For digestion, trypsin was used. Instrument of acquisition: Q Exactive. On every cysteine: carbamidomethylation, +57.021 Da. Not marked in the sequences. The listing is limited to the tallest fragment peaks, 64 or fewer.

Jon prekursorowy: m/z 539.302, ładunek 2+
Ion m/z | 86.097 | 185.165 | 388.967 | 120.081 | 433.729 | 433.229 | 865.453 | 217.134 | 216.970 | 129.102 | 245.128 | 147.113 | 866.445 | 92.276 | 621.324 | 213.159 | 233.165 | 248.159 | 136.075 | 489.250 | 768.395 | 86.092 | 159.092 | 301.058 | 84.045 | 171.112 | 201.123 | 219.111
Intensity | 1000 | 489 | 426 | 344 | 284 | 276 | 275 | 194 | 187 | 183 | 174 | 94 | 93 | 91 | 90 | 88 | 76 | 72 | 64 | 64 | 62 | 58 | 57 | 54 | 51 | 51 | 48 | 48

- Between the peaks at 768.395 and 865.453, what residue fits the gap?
  The difference is 97.058, which corresponds to proline (P), residue mass 97.053.

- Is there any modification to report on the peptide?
  No reportable modification.

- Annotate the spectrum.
  147.11 = y_1 +K, 248.16 = y_2 +T, 621.32 = y_5 +MLE, 768.40 = y_6 +F, 865.45 = y_7 +P, 433.23 = y_7++, 213.16 = b_2 +LV, 129.10 = y_1-H2O, 185.17 = a_2, 217.13 = int PF-CO, 245.13 = int PF, 489.25 = int PFML, 84.05 = immonium E-H2O, 86.10 = immonium L/I, 120.08 = immonium F, 433.73 = y_7++ iso1

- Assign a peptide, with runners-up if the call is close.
  LVPFMLETK
Conf.: 99%
Alternative assignments: none

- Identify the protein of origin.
  DJ-1/PfpI domain-containing protein (THAPS_6979, B5YN08, Thalassiosira pseudonana), residues 193 to 201.

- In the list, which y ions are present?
  y1, y2, y5, y6 and y7.

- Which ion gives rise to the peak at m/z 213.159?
  The ion b_2 accounts for m/z 213.159: the first 2 residues (LV), charge 1+.

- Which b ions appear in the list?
  b2.